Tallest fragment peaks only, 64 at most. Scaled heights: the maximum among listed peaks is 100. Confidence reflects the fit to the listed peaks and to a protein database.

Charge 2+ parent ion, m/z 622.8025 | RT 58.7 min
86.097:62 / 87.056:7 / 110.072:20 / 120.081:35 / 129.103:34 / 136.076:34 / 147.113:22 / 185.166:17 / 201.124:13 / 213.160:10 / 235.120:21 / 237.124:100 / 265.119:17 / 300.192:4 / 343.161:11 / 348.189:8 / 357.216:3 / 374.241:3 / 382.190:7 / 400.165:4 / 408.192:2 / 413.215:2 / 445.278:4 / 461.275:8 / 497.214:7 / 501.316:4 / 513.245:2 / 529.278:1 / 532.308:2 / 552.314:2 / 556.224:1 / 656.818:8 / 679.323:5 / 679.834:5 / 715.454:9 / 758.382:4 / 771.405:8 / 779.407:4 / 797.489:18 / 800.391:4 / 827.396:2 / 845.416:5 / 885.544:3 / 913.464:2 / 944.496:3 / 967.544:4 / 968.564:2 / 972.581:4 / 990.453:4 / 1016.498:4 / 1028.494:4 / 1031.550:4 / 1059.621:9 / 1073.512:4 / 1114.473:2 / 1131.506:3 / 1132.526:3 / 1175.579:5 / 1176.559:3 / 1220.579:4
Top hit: LDNMFYINSK
Estimated probability: 99%
Also possible: nothing close
Elemental formula: C56H85N13O17S
Calculated mass: 1243.5907 Da
Backbone bonds with an ion: 7 of 9
Species: Plasmodium falciparum
Precursor neutral mass: 1243.590 Da
Peak assignments: 86.097 (Imm-L/I); 87.056 (Imm-N); 120.081 (Imm-F); 129.103 (y1-H2O); 136.076 (Imm-Y); 147.113 (y1); 201.124 (a2); 343.161 (b3); 348.189 (y3); 461.275 (y4); 556.224 (internal NMFY); 771.405 (y6); 1016.498 (y8); 1114.473 (y9-NH3); 1131.506 (y9)

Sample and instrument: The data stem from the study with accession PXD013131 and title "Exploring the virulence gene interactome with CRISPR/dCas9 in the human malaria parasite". Organism of origin: Plasmodium falciparum 3D7. Recorded for this sample: strain: 3D7. Enzymatic digestion was performed using trypsin. The instrument was Q Exactive HF-X, and the fragmentation method was HCD.